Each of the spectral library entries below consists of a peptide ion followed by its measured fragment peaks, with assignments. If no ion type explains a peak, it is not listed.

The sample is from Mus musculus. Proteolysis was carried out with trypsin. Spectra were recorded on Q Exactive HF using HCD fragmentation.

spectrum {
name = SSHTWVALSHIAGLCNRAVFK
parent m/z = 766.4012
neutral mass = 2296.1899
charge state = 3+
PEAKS
110.072   1000 <immonium H>
120.081   415 <immonium F>
129.102   371 <y1-H2O>
130.086   223 <y1-NH3>
147.113   513 <y1>
159.092   164 <immonium W>
294.179   111 <y2>
300.129   128 <b5(2+)>
312.129   128 <b3>
413.176   145 <b4>
458.237   137 <TWVA internal>
544.769   177 <b10-H2O(2+)>
553.776   205 <b10(2+)>
708.379   185 <y13(2+)>
760.402   194 <parent-H2O(3+)>
760.728   236 <parent-NH3(3+)>
800.439   128 <y15(2+)>
849.974   147 <y16(2+)>
943.022   211 <y17(2+)>
951.471   173 <b9-H2O>
969.470   133 <b9>
993.531   238 <y18(2+)>
1007.544   277 <y9>
1078.582   502 <y10>
}
Match probability: 99%

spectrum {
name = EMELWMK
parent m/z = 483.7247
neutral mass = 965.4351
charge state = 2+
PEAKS
102.055   536 <a1>
104.053   239 <immonium M>
129.102   735 <y1-H2O>
130.086   523 <y1-NH3>
147.113   1000 <y1>
159.091   559 <immonium W>
233.096   303 <a2>
243.080   284 <b2-H2O>
260.143   109 <y2-H2O>
261.091   64 <b2>
278.153   736 <y2>
372.122   259 <b3-H2O>
411.201   114 <ELW-H2O internal>
429.211   178 <ELW internal>
464.232   693 <y3>
577.319   307 <y4>
671.286   69 <b5-H2O>
688.346   209 <y5-H2O>
706.357   521 <y5>
837.412   53 <y6>
}
Match probability: 99%